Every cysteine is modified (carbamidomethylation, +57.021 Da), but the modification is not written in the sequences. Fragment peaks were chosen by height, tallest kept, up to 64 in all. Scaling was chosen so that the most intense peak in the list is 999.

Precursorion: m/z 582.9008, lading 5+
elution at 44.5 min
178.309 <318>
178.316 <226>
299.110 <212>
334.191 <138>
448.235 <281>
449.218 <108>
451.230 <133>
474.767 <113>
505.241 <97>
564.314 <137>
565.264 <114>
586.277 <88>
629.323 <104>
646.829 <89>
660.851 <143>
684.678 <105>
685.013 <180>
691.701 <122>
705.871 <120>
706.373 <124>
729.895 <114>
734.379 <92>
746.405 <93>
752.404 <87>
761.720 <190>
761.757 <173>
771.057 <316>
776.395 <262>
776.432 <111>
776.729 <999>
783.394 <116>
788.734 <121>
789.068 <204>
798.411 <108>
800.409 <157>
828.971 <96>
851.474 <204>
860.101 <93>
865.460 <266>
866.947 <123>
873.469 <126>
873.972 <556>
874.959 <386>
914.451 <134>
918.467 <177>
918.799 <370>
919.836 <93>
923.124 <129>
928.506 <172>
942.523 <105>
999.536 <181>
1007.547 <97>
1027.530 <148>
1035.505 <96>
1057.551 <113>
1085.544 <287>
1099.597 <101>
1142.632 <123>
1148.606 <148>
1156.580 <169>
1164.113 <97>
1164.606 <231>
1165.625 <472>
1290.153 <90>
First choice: KMGDHLTNLHRLGGPEAGLGEYLFER, 99%
Molecular formula: C128H200N38O38S; Monoisotopic mass: 2909.4606 Da; Error: +2.4 ppm; Explained intensity: 20%; Bonds covered: 11 of 25; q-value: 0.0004; From protein: Ferritin light chain (FTL, P02792); Position in protein: 144-169; Protein's organism: Homo sapiens; Precursor neutral mass: 2909.468 Da; Residues whose order the peaks leave open: K1-G3, L6-T7, H10-R11, L12-E21, F24-E25
Identified fragments: 451.230 -> y3, 564.314 -> y4, 860.101 -> z23+++, 334.191 -> c3, 449.218 -> c4, 586.277 -> c5, 800.409 -> c7, 914.451 -> c8, 1027.530 -> c9, 660.851 -> c11++, 734.379 -> c21+++, 788.734 -> c22+++, 918.467 -> c25+++, 789.068 -> c22+++ 13C, 918.799 -> c25+++ 13C

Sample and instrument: The sample was obtained from Homo sapiens. Sample details: material: frontal cortex; clinical group: Alzheimer disease; extract: sarkosyl-insoluble Tau fraction. Proteolysis: trypsin. Instrument: Orbitrap Fusion Lumos; fragmentation: EThcD.